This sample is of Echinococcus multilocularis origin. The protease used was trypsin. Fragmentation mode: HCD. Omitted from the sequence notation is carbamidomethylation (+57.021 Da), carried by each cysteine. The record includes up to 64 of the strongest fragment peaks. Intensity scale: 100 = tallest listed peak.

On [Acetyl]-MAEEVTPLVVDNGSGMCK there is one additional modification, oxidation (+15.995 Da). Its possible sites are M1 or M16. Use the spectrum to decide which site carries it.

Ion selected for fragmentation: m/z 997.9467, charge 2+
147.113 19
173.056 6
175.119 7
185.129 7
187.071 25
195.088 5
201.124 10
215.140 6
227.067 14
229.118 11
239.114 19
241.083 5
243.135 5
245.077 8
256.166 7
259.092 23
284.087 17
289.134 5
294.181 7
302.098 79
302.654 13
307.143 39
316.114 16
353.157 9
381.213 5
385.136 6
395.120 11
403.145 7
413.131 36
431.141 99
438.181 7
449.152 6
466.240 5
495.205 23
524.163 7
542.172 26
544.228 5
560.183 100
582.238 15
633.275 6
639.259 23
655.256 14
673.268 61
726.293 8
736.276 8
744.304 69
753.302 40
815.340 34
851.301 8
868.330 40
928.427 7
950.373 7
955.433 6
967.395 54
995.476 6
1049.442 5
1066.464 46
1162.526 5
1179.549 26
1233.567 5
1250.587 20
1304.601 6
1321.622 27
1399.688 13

The observation of y7 at 753.302, y9 at 967.395 and y10 at 1066.464 is consistent with M1 and inconsistent with M16. So it is M1: [Acetyl]-M[Oxidation]AEEVTPLVVDNGSGMCK.

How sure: 99%
Interpreted peaks:
  147.11 y1
  289.13 y2-H2O
  307.14 y2
  438.18 y3
  495.21 y4
  582.24 y5
  639.26 y6
  736.28 y7-NH3
  753.30 y7
  851.30 y8-NH3
  868.33 y8
  950.37 y9-NH3
  967.40 y9
  1049.44 y10-NH3
  1066.46 y10
  1162.53 y11-NH3
  1179.55 y11